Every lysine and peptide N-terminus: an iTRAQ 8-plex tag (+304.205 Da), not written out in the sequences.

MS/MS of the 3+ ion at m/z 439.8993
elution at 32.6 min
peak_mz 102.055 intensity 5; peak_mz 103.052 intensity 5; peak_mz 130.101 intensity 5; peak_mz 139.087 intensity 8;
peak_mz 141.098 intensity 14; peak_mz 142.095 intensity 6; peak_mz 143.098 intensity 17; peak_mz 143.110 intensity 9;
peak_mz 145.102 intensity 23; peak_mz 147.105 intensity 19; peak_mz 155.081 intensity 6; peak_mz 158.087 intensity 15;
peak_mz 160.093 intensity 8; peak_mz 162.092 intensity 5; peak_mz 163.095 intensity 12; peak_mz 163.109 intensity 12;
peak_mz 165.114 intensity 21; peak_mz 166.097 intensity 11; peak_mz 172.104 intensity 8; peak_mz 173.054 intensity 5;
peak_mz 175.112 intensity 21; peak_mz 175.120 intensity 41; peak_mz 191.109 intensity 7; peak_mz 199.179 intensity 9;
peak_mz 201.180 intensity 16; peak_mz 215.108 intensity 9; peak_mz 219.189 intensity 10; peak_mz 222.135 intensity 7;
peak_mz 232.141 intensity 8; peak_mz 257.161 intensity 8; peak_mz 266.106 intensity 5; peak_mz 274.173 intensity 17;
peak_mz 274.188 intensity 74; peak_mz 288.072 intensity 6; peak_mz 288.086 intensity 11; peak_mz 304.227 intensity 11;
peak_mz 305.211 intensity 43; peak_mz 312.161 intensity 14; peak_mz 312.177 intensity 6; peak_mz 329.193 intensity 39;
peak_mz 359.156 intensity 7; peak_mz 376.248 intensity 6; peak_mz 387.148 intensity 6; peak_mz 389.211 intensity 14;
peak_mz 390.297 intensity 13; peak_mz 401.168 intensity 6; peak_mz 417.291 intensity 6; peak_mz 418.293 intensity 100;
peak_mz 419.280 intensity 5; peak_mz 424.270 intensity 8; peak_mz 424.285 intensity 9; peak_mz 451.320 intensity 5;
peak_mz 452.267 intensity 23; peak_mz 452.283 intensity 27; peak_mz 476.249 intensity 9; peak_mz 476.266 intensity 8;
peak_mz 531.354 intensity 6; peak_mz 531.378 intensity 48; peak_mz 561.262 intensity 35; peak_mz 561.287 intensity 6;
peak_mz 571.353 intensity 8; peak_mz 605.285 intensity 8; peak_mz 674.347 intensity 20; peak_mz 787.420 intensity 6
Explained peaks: Imm-E at 102.055 | y1 at 175.120 | y2 at 232.141 | y3-17 at 312.161 | y3 at 329.193 | a1 at 424.285 | b1 at 452.283 | y4 at 476.266 | a2 at 571.353
Leading candidate: FFNEFPGR [99%]
Mods: only the fixed ones | Formula: C56[13C]7H88N15[15N]O15 | Error: -4.5 ppm | Cleavages seen: 5 of 7 | Source protein: CRISPR type III-associated protein domain-containing protein (TEU_10805, A0A097QWD4) | Species: Thermococcus eurythermalis

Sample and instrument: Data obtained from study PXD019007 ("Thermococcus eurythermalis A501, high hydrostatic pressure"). The sample was obtained from Thermococcus eurythermalis. Conditions of this sample: strain: A501; material: cells; medium: Thermococcales rich medium; genome: CP008887-CP008888. The proteins underwent trypsin digestion. MS used: TripleTOF 5600.